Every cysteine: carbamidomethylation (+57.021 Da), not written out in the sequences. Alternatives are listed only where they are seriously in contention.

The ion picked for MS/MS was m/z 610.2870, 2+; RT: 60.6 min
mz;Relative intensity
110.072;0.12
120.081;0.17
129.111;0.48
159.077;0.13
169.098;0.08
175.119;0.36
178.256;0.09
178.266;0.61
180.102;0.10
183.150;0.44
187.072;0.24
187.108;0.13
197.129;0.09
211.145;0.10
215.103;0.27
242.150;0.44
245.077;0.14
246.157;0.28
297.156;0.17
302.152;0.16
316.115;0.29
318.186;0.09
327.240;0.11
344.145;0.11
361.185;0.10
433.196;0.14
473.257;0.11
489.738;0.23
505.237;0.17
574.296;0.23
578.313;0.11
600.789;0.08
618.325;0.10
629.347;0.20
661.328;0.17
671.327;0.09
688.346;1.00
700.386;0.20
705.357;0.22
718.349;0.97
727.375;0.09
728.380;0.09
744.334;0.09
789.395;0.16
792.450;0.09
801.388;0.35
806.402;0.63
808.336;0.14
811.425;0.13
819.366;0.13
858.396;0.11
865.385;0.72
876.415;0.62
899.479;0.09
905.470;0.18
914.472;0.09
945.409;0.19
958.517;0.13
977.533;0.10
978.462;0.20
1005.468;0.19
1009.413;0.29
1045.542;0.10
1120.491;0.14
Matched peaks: 175.119 = y1, 246.157 = y2, 361.185 = y3, 688.346 = y6, 789.395 = y7, 1005.468 = y9, 1120.491 = y10, 215.103 = b2, 344.145 = b3, 187.108 = a2
Interpretation: VDESTPMVDAR
Estimated confidence: very strong, 99%
PTMs: none
Chemical formula: C49H82N14O20S
Bonds covered: 8 of 10
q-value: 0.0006
Observed mass: 1218.559 Da

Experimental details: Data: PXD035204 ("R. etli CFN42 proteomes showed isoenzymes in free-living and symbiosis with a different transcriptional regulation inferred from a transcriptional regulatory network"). The sample was sourced from Rhizobium etli CFN 42. Cleavage enzyme: trypsin. The mass spectrometer used was LTQ, with HCD as the fragmentation method.